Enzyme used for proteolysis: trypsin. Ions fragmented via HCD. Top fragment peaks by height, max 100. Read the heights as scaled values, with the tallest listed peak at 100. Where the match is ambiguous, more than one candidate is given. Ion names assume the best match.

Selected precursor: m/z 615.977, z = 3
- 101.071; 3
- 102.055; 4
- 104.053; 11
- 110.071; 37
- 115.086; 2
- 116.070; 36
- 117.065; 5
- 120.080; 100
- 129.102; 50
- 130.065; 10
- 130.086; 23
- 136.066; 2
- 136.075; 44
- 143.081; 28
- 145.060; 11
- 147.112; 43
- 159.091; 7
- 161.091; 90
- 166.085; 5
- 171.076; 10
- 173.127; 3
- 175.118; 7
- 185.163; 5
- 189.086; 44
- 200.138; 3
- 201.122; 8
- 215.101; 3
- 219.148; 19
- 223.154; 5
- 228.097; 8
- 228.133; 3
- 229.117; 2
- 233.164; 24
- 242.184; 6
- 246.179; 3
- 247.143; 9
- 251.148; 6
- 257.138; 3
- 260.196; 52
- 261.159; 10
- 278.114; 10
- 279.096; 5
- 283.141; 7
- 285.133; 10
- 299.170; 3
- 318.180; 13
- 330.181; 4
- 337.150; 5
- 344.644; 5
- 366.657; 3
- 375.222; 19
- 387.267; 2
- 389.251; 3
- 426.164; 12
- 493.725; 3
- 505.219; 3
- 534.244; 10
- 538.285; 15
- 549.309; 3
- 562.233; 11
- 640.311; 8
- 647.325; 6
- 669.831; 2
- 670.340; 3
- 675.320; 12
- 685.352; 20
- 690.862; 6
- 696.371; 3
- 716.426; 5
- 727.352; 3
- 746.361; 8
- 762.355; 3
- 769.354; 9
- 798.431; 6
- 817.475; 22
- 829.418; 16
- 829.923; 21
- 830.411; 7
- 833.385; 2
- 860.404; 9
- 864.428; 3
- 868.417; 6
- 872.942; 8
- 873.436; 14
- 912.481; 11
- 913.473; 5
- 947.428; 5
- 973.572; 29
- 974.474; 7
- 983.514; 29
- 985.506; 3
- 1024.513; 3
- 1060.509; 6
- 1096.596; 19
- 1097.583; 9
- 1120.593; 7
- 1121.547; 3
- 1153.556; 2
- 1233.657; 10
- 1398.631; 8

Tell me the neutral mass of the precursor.
Taking the proton mass 1.00728 off the m/z and then multiplying by 3 gives 1844.909 Da.

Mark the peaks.
147.112 y1 +K | 260.196 y2 +L | 375.222 y3 +D | 538.285 y4 +Y | 685.352 y5 +F | 798.431 y6 +I | 912.481 y7 +N | 983.514 y8 +A | 1096.596 y9 +L | 1233.657 y10 +H | 690.862 y11 2+ +F | 829.418 y14 2+ +GGY | 872.942 y15 2+ +S | 189.086 b2 +TS | 129.102 y1-H2O | 130.086 y1-NH3 | 242.184 y2-H2O | 864.428 y15-NH3 2+ | 171.076 b2-H2O | 228.097 b3-H2O | 366.657 b7-H2O 2+ | 727.352 b13-H2O 2+ | 161.091 a2 | 117.065 int(SG-CO) | 145.060 int(SG) | 200.138 int(NI-CO) | 201.122 int(DL-CO) | 223.154 int(HL-CO) | 228.133 int(NI) | 229.117 int(DL) | 233.164 int(IF-CO) | 251.148 int(HL) | 257.138 int(FH-CO) | 261.159 int(IF) | 278.114 int(GGY) | 279.096 int(YD) | 285.133 int(FH) | 299.170 int(LAN) | 426.164 int(FYD) | 505.219 int(GYFH) | 110.071 imm(H) | 120.080 imm(F) | 136.075 imm(Y) | 829.923 y14 2+ M+1

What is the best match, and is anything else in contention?
TSGGYFHLANIFYDLK
Chance of being right: 99%
Runners-up: none